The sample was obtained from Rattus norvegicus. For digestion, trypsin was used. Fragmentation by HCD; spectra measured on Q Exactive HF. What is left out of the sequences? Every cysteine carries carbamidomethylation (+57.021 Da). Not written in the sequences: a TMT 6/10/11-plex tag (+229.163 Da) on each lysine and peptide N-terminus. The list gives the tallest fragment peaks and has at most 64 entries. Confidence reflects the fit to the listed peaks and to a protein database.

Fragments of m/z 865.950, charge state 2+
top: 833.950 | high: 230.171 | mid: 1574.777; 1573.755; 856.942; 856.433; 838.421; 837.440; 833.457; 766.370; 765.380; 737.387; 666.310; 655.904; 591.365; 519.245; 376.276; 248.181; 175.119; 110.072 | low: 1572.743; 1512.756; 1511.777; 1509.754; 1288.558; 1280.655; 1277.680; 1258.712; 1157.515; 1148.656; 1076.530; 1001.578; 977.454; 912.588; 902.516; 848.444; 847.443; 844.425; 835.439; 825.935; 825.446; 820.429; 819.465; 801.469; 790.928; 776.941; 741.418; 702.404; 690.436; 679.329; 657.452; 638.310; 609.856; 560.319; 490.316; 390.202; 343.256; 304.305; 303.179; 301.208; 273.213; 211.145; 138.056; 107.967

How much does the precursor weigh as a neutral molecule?
Subtract 1.00728 from the m/z and multiply the result by 2: 1729.885 Da.

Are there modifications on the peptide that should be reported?
Yes. To be listed: oxidation on M5.

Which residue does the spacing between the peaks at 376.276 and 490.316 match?
The spacing of 114.040 matches asparagine (N), whose residue mass is 114.043.

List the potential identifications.
CEFVM(ox)EVTNK
Assignment confidence: confident, 99%

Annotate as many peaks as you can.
{"y1": 376.276, "y2": 490.316, "y3": 591.365, "y4": 690.436, "y5": 819.465, "b1": 390.202, "b2": 519.245, "b3": 666.310, "b4": 765.380, "y5-18": 801.469, "y6-64": 902.516, "y7-64": 1001.578, "y8-64": 1148.656, "b6-64": 977.454, "b7-64": 1076.530, "a3": 638.310, "a4": 737.387, "prec-64^2+": 833.950, "prec-18^2+": 856.942, "tag ion": 230.171}

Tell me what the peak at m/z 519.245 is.
The annotation at m/z 519.245 is b2, which stands for the first 2 residues (CE), charge 1+.

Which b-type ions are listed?
b1, b2, b3 and b4.